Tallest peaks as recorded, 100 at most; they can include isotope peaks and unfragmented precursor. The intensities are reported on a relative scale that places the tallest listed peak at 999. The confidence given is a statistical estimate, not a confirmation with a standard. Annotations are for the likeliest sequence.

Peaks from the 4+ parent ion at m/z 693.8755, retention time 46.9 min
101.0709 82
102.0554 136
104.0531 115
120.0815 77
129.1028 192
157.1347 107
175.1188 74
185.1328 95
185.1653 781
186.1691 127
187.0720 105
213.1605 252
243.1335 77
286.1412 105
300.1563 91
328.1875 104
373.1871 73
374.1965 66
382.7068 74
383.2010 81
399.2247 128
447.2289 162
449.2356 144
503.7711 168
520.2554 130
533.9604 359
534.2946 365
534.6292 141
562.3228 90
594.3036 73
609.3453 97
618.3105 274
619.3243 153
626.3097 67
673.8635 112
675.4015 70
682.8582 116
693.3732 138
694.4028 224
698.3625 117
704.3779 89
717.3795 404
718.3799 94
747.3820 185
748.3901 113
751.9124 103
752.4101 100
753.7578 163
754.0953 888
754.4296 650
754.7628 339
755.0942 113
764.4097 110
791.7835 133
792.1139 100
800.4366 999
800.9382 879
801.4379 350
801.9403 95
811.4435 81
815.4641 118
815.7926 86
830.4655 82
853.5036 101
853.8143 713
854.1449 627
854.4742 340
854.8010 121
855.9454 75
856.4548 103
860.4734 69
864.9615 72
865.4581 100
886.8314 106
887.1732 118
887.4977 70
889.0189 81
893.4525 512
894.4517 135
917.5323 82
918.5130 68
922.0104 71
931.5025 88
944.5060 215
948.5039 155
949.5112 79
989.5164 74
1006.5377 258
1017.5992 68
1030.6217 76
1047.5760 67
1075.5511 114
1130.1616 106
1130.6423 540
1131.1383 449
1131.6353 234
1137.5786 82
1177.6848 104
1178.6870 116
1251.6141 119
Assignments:
101.0709: Imm-Q
102.0554: Imm-E
120.0815: Imm-F
157.1347: a2
175.1188: y1
185.1328: b2
286.1412: internal GVE
300.1563: internal EGL
373.1871: internal APFG
399.2247: internal VEGL
520.2554: internal PFGAF
533.9604: y15^3+
534.2946: y15^3+ M+1
534.6292: y15^3+ M+2
594.3036: y5-NH3
609.3453: y11^2+
619.3243: internal PFGAFV
673.8635: y12^2+
698.3625: y6
704.3779: b7
751.9124: y14^2+
752.4101: y14^2+ M+1
800.4366: y15^2+
800.9382: y15^2+ M+1
801.4379: y15^2+ M+2
801.9403: y15^2+ M+3
811.4435: y7
855.9454: y16-H2O^2+
856.4548: y16-NH3^2+
864.9615: y16^2+
865.4581: y16^2+ M+1
931.5025: b9
948.5039: y8
949.5112: y8 M+1
1047.5760: y9
Rank 1: LAPFGAFVQLEPGVEGLVHISHLADR
Reliability: strong, 90%
Modifications: none
Formula: C128H198N34O35
Neutral mass: 2771.473 Da
Probably mixed in: RPEPNVAEIMNIVGDIEGK (3+), giving y6 618.3105, b6 693.3732, y7 717.3795, b7 764.4097, y8 830.4655, b8 893.4525, y9 944.5060, b9 1006.5377, y10 1075.5511, b10 1137.5786

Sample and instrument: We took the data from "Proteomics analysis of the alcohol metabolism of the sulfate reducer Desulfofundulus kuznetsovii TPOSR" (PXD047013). Species: Desulfofundulus sp. TPOSR. Sample conditions: strain: TPOSR (DSM 110707); genome: GCF_011393055.1; material: cells; treatment: lactate (20 mM) as electron donor; time: mid-exponential phase. The protein sample was treated with trypsin for digestion. The instrument was Orbitrap Exploris 480, and the fragmentation method was HCD.